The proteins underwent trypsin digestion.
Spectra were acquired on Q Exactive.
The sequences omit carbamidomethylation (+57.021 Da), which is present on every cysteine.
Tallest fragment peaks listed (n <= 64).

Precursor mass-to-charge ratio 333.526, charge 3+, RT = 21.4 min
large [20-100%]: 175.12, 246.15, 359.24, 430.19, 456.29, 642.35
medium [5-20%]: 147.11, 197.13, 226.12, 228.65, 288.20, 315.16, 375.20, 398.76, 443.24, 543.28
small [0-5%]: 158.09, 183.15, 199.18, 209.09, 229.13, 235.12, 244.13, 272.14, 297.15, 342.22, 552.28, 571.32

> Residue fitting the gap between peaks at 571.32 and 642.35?
Subtraction gives 71.03, which matches the residue mass of alanine (A) (71.04).

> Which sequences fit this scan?
LDKADPLAR
Conf.: 99%

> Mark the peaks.
y1-NH3 (158.09); y1 (175.12); y4++ (228.65); y2-NH3 (229.13); internal-DK (244.13); y2 (246.15); b5++ (272.14); internal-DKA (315.16); y3 (359.24); internal-DKAD (430.19); y8++ (443.24); y4 (456.29); b5 (543.28); y5 (571.32); y6 (642.35)

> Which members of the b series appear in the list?
b5.

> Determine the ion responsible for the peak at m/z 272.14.
The ion b5++ accounts for m/z 272.14: the first 5 residues (LDKAD), charge 2+.

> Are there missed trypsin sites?
1; cleavage was missed after K3.